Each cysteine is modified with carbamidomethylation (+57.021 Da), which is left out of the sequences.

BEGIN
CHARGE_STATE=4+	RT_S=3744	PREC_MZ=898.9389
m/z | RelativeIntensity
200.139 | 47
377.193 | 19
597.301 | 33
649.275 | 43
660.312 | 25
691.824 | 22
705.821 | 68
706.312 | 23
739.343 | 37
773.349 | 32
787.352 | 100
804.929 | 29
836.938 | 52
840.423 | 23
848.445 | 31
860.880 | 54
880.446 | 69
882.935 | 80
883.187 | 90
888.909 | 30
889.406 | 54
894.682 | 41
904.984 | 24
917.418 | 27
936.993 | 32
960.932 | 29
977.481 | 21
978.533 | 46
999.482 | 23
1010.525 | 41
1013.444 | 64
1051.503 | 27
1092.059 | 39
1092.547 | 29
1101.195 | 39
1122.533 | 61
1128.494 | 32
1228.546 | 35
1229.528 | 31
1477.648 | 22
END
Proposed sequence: NIQDNRVHCCLYFISPFGHGLRPVDVGFM[+15.9949]K
Probability: 90%
PTMs: oxidation on M29
Formula: C160H242N46O43S3
Calculated mass: 3591.7326 Da
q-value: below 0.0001
Assignments: b12^2+ at 787.352, precursor-CH4SO^4+ isotope at 883.187, precursor-CH4SO^4+ at 882.935, y16^2+ at 880.446, b11^2+ at 705.821, y28^3+ at 1122.533, b13^2+ at 860.880, y15^2+ at 836.938, a2 at 200.139, b10^2+ at 649.275, y18^2+ at 1010.525, precursor-NH3^4+ at 894.682, y19^2+ at 1092.059, y5 at 597.301, y17^2+ at 936.993, y16-CH4SO^2+ at 848.445, y15-CH4SO^2+ at 804.929, b15^2+ at 960.932, b27^3+ at 1051.503, b14^2+ at 917.418, y17-CH4SO^2+ at 904.984, b25^3+ at 999.482, b7 at 840.423, b8 at 977.481

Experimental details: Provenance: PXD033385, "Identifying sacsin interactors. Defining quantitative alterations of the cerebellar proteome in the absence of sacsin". The study covers Homo sapiens and Mus musculus. Sample details: strain: C57BL/6; material: cerebellum; genotype: Sacs knockout; extract: whole tissue lysate (8 M urea); method: Orbitrap Exploris 480. Digestion protease: trypsin. Fragmentation type: HCD.